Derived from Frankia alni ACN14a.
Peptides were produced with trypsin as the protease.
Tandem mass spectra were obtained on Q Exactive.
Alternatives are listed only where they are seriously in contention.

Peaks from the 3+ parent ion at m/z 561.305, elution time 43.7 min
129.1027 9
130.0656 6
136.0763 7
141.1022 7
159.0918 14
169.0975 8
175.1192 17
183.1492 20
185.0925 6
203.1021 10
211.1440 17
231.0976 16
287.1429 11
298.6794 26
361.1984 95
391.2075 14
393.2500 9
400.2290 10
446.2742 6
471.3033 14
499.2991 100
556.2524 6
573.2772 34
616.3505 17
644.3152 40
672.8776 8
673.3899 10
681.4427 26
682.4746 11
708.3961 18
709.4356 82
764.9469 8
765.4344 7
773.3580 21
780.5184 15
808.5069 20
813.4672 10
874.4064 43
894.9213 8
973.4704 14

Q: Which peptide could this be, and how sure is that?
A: RATAVPLVTEAPDWR
How sure: 0.99

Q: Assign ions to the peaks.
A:
141.10	internal AP-CO
159.09	W immonium
169.10	internal AP
175.12	y1
183.15	internal PL-CO
203.10	internal TE-CO
211.14	internal PL
231.10	internal TE
287.14	y4 2+
298.68	b6 2+
361.20	y2
400.23	b4
446.27	b9-H2O 2+
471.30	a5
499.30	b5
556.25	y4-NH3
573.28	y4
644.32	y5
681.44	a7
709.44	b7
773.36	y6
808.51	b8
874.41	y7
973.47	y8

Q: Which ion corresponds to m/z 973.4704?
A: m/z 973.4704 is due to y8, that is, the last 8 residues (VTEAPDWR), charge 1+.

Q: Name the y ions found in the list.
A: y1, y2, y4, y5, y6, y7 and y8.